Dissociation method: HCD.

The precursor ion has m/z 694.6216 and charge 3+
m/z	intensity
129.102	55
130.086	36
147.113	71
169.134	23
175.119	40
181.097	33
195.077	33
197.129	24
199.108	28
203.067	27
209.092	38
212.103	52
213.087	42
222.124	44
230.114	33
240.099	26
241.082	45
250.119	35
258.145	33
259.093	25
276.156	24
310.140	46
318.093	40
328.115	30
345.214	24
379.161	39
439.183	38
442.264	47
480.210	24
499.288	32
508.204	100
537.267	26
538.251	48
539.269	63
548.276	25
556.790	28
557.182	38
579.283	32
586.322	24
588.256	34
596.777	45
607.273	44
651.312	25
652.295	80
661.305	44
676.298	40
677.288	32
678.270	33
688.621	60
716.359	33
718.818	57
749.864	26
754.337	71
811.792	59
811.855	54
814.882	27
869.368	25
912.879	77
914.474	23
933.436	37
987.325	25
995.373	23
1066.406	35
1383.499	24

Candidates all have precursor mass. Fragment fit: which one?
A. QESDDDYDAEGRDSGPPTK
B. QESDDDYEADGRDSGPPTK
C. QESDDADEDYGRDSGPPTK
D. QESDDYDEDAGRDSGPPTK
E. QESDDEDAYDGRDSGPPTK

Choice C, QESDDADEDYGRDSGPPTK.

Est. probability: 99%
Peak assignments:
y1	147.11
y3	345.21
y4	442.26
y5	499.29
y6	586.32
y9	914.47
y10++	539.27
y12++	661.31
y13++	718.82
y14++	754.34
y15++	811.86
y16++	869.37
y17++	912.88
y1-H2O	129.10
y1-NH3	130.09
y12-H2O++	652.30
b2-H2O	240.10
b2-NH3	241.08
b3-NH3	328.12
b5-H2O	557.18
b9-H2O	987.33
b15-H2O++	811.79
a2	230.11
p-H2O+++	688.62
PT-H2O internal	181.10
PT internal	199.11
SD internal	203.07
SDD internal	318.09